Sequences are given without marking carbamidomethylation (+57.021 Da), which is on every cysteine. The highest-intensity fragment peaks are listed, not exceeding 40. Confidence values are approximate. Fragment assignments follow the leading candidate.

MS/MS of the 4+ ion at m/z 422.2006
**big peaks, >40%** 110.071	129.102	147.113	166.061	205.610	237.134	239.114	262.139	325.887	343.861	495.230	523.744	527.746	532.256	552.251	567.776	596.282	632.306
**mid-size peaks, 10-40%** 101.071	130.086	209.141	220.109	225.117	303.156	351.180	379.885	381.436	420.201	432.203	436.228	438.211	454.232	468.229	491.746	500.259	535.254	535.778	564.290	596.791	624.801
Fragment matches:
ion	m/z
y1	147.113
y2	262.139
y4	535.254
y5	632.306
y7++	468.229
y8++	532.256
y9++	567.776
y10++	596.282
y11++	624.801
b2	237.134
b4	351.180
b5	438.211
b6	495.230
b7	552.251
b10++	454.232
b10+++	303.156
b11++	527.746
y1-H2O	129.102
y1-NH3	130.086
y7-CH4SO++	436.228
y8-CH4SO++	500.259
y8-NH3++	523.744
y9-CH4SO++	535.778
y10-CH4SO++	564.290
b5-H2O	420.201
b6-H2O++	239.114
a2	209.141
internal-QRM(ox)	432.203
imm. Q	101.071
imm. H	110.071
Likeliest peptide: VHGGSGGAQRM(ox)PLCDK [confident, 99%]
Monoisotopic mass: 1684.7774 Da; Error: -2.4 ppm; Intensity explained: 80%; Backbone bonds with an ion: 12 of 15; Organism: Homo sapiens; Neutral mass: 1684.773 Da; Order not shown by the fragments: V1-H2, L13-C14

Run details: Organism(s): Homo sapiens. The digest was prepared with trypsin. The technique used to fragment the peptides was HCD.